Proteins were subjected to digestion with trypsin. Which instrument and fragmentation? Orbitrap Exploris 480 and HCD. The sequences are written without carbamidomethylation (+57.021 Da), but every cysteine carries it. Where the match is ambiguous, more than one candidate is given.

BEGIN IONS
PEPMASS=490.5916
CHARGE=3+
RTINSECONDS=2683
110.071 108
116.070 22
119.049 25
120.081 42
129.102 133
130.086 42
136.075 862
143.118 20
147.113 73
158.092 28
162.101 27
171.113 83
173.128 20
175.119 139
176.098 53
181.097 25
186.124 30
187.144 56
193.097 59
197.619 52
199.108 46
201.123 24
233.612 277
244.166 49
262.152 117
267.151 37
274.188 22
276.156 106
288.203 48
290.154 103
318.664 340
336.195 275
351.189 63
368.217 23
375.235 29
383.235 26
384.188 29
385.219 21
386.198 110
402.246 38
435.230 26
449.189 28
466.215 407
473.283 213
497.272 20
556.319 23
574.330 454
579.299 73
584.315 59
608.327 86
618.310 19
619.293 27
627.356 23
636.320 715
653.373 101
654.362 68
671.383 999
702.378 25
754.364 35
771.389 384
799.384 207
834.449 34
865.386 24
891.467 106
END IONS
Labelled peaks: 175.119 = y1 +R; 288.203 = y2 +L; 402.246 = y3 +N; 473.283 = y4 +A; 574.330 = y5 +T; 671.383 = y6 +P; 336.195 = y6(2+); 834.449 = y7 +Y; 891.467 = y8 +G; 351.189 = b3 +RGH; 176.098 = b3(2+); 466.215 = b4 +D; 233.612 = b4(2+); 579.299 = b5 +L; 290.154 = b5(2+); 636.320 = b6 +G; 318.664 = b6(2+); 799.384 = b7 +Y; 158.092 = y1-NH3; 385.219 = y3-NH3; 556.319 = y5-H2O; 653.373 = y6-H2O; 654.362 = y6-NH3; 449.189 = b4-NH3; 618.310 = b6-H2O; 619.293 = b6-NH3; 608.327 = a6; 771.389 = a7; 143.118 = int(LG-CO); 171.113 = int(LG); 181.097 = int(PT-H2O); 199.108 = int(PT); 384.188 = int(PTAN); 497.272 = int(PTANL); 110.071 = immonium H; 136.075 = immonium Y
Peptide candidates:
1) RGHDLGYPTANLR | 99%
Modifications: none; Elemental formula: C63H100N22O19; Precursor error: -0.4 ppm; Matched intensity: 83%; Bonds covered: 10 of 12